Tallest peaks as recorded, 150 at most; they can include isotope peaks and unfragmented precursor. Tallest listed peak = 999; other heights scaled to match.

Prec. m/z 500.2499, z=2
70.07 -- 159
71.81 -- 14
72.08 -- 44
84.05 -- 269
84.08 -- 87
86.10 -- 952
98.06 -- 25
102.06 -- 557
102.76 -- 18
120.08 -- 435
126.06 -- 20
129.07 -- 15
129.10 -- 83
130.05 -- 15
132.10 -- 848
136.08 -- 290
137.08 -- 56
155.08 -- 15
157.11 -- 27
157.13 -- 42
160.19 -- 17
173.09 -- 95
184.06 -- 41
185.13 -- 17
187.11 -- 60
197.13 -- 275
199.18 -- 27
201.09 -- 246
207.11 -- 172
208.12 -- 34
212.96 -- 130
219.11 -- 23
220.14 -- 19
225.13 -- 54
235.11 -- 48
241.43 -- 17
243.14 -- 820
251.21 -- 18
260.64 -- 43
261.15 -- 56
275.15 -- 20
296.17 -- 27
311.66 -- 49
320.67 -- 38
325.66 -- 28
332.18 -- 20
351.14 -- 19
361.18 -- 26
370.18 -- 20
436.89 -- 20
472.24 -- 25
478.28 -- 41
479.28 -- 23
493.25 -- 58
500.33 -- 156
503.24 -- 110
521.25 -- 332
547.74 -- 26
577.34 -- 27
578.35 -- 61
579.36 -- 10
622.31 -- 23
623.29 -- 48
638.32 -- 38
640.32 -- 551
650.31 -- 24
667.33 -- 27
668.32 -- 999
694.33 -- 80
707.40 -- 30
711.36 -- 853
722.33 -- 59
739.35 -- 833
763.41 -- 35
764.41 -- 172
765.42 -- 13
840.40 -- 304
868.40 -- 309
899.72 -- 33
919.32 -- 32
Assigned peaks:
* 132.10 = y(1) +L
* 261.15 = y(2) +E
* 332.18 = y(3) +A
* 521.25 = b(5)
* 668.32 = b(6) +F
* 739.35 = b(7) +A
* 370.18 = b(7)(2+)
* 868.40 = b(8) +E
* 243.14 = y(2)-H2O
* 503.24 = b(5)-H2O
* 650.31 = b(6)-H2O
* 325.66 = b(6)-H2O(2+)
* 722.33 = b(7)-NH3
* 361.18 = b(7)-H2O(2+)
* 493.25 = a(5)
* 640.32 = a(6)
* 711.36 = a(7)
* 840.40 = a(8)
* 173.09 = internal AE-CO
* 201.09 = internal AE
* 207.11 = internal SF-CO
* 219.11 = internal FA
* 235.11 = internal SF
* 84.05 = Imm-E-H2O
* 86.10 = Imm-L/I
* 102.06 = Imm-E
* 120.08 = Imm-F
* 136.08 = Imm-Y
* 137.08 = Imm-Y+i
* 208.12 = internal SF-CO+i
Plausible peptides:
- RYGGSFAEL: 99%
Modifications: none
Calculated mass: 998.4821 Da
Precursor error: +3.1 ppm
Share of listed intensity explained: 80%
Cleavages seen: 4 of 8
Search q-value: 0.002
Source protein: Lysine-specific demethylase 6B (KDM6B, O15054)
Residues: 135-143
Protein's organism: Homo sapiens
Measured neutral mass: 998.485 Da
Stretches of unproven order: R1-S5

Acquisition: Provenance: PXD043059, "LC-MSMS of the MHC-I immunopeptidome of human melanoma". This one is from Homo sapiens. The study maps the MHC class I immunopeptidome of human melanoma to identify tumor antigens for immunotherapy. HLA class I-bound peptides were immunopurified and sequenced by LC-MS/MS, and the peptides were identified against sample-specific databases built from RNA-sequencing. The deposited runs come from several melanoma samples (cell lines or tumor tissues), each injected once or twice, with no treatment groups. The sample: extract: MHC class I immunoprecipitated peptides. The workflow contained no protease digestion step. The experiment used orbitrap as its mass spectrometer.